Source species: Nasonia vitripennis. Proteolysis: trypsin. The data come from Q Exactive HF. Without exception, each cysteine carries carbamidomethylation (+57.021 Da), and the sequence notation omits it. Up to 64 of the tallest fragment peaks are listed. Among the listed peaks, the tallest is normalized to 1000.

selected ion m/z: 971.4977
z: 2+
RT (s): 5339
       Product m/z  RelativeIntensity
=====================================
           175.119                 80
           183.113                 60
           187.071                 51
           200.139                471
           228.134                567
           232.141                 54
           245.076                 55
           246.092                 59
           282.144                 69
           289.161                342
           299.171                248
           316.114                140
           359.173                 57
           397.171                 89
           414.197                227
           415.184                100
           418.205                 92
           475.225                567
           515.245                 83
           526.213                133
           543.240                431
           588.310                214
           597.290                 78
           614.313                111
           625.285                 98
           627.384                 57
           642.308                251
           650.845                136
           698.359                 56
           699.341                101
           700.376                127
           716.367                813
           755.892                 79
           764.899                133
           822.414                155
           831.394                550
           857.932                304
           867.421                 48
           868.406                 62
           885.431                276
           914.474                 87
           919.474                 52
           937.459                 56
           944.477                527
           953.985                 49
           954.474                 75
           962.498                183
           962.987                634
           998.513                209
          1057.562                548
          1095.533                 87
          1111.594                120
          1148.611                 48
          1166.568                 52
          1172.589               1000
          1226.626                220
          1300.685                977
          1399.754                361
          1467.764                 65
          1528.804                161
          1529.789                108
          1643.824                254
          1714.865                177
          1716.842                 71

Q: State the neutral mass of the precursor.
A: 1940.981 Da [(m/z − 1.00728) × 2].

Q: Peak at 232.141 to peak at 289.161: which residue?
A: With a residue mass of 57.021, glycine (G) matches the gap of 57.020.

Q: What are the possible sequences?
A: NLADEVKDLLDQIGEGGR, probability 0.99

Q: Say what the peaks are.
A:
  175.119 y1
  187.071 internal AD
  200.139 a2
  228.134 b2
  232.141 y2
  245.076 internal DE
  282.144 b3-NH3
  289.161 y3
  299.171 b3
  316.114 internal ADE
  397.171 b4-NH3
  414.197 b4
  415.184 internal ADEV
  418.205 y4
  475.225 y5
  515.245 a5
  526.213 b5-NH3
  543.240 b5
  588.310 y6
  614.313 a6
  625.285 b6-NH3
  642.308 b6
  650.845 y12²⁺
  698.359 y7-H2O
  699.341 y7-NH3
  700.376 y13²⁺
  716.367 y7
  755.892 y14-H2O²⁺
  764.899 y14²⁺
  822.414 y15²⁺
  831.394 y8
  857.932 y16²⁺
  867.421 b8-H2O
  868.406 b8-NH3
  885.431 b8
  914.474 y17²⁺
  944.477 y9
  962.498 p-H2O²⁺
  962.987 p-NH3²⁺
  998.513 b9
  1057.562 y10
  1111.594 b10
  1172.589 y11
  1226.626 b11
  1300.685 y12
  1399.754 y13
  1467.764 b13
  1528.804 y14
  1643.824 y15
  1714.865 y16
Likely interfering peptide: NMITGTSQADCAVLIVAAGTGEFEAGISK, charge 3, m/z 971.15; its peaks: b2 246.092, b3 359.173, y9 937.459, y11 1095.533, y12 1166.568